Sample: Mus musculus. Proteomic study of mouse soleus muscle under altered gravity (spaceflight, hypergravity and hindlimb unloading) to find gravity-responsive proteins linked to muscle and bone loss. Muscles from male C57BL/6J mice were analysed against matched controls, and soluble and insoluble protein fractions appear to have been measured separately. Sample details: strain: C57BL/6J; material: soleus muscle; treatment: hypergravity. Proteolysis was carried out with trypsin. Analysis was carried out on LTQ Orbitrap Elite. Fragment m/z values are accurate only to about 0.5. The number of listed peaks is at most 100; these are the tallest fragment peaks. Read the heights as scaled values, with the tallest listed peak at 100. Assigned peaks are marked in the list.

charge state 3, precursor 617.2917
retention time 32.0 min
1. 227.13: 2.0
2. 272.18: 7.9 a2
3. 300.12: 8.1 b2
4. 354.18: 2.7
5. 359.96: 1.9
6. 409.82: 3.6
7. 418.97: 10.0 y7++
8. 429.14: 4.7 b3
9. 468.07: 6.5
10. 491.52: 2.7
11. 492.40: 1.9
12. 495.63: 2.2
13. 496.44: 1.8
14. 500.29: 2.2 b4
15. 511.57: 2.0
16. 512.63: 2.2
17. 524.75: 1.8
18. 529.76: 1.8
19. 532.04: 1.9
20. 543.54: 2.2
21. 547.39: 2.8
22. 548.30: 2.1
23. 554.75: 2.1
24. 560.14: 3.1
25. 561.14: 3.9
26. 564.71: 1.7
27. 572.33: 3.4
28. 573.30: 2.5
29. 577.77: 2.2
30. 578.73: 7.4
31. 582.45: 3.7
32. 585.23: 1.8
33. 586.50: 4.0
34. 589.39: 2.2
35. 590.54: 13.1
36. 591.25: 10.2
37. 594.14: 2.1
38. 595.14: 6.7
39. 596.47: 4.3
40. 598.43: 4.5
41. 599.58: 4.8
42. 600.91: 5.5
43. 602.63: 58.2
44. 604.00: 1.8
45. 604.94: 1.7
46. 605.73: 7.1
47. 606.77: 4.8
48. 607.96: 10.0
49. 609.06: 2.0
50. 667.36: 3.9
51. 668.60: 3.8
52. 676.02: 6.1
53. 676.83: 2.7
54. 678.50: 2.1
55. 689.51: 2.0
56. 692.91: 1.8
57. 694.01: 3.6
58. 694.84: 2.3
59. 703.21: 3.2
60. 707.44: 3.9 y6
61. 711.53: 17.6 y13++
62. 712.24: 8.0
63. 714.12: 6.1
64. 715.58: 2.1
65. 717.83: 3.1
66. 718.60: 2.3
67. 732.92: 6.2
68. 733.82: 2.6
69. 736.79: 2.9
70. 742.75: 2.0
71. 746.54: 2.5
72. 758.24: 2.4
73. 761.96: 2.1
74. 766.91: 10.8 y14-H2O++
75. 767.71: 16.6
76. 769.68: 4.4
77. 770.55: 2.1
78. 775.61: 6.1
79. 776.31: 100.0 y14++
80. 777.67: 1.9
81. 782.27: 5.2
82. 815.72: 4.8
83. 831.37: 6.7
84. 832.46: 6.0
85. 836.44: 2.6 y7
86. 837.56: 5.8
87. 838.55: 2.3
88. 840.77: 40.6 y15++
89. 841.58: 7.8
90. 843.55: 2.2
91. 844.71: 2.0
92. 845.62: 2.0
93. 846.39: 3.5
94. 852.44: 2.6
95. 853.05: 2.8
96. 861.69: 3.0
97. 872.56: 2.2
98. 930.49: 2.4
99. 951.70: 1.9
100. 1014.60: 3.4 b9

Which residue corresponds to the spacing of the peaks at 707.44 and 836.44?
The gap comes to 129.00. The residue that fits is glutamate (E), residue mass 129.04.

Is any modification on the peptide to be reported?
Yep: carbamidomethylation on the N-terminus.

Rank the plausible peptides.
[Carbamidomethyl]-LEEAEKAADESERGMK
Probability: 85%
Other candidates: none

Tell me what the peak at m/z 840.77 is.
The signal at m/z 840.77 is annotated y15++: the last 15 residues (EEAEKAADESERGMK), charge 2+.

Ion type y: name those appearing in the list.
y6, y7, y13, y14 and y15.

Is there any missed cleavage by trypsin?
Yes: after K6 and R13 (2 in all).